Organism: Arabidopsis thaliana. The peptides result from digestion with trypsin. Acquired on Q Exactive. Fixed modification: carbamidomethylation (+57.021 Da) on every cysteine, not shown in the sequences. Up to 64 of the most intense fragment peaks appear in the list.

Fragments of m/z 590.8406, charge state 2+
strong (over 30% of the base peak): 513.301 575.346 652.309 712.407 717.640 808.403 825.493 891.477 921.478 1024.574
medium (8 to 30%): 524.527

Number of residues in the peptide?
The peptide has 11 residues.

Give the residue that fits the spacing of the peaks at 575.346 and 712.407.
The match is histidine (H): gap 137.061, residue mass 137.059.

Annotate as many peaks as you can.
{"575.346": "y5", "712.407": "y6 +H", "825.493": "y7 +L", "808.403": "b8"}

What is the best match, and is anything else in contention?
GVAQLHSDILK (confident, 99%)

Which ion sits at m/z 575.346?
It is y5 at m/z 575.346: the last 5 residues (SDILK), charge 1+.

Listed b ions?
b8.